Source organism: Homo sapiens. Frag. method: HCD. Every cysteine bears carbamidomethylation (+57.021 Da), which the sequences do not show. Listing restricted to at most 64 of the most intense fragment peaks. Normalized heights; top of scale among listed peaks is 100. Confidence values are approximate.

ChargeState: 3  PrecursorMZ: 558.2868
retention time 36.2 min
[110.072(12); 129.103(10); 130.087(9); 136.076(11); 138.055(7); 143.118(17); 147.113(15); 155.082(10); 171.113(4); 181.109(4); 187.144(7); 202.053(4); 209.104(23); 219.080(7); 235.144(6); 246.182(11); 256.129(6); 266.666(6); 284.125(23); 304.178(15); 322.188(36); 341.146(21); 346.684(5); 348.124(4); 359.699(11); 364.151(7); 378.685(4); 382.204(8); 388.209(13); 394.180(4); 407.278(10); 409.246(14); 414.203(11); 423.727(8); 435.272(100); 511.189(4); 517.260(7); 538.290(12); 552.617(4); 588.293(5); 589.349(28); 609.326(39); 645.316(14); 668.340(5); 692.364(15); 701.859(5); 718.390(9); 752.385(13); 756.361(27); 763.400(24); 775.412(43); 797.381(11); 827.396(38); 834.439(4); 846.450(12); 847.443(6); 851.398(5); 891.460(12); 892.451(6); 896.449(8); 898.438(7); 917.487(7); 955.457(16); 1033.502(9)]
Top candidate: HALLPGEGAAM[Oxidation]AEYVK
P(correct): 0.99
Alternatives: none
Molecular formula: C74H117N19O23S | Theoretical neutral mass: 1671.8290 Da | Measured neutral mass: 1671.839 Da | Order not shown by the fragments: H1-A2
Peak labels: y1 +K (147.113), y2 +V (246.182), y3 +Y (409.246), y4 +E (538.290), y5 +A (609.326), y6 +M[Oxidation] (756.361), y6^2+ (378.685), y7 +A (827.396), y7^2+ (414.203), y8 +A (898.438), y9 +G (955.457), b2 +HA (209.104), b3 +L (322.188), b4 +L (435.272), b5^2+ +P (266.666), b6 +G (589.349), b7 +E (718.390), b7^2+ (359.699), b8 +G (775.412), b8^2+ (388.209), b9 +A (846.450), b9^2+ (423.727), b10 +A (917.487), y1-H2O (129.103), y1-NH3 (130.087), y6-CH4SO (692.364), y6-CH4SO^2+ (346.684), y7-CH4SO (763.400), y7-CH4SO^2+ (382.204), y8-CH4SO (834.439), y9-CH4SO (891.460), b3-H2O (304.178), a2 (181.109), a4 (407.278), internal PG (155.082), internal AM[Oxidation] (219.080), internal PGE (284.125), internal PGEG (341.146), internal M[Oxidation]AE (348.124), internal AEY (364.151), internal M[Oxidation]AEY (511.189), imm. H (110.072), imm. Y (136.076)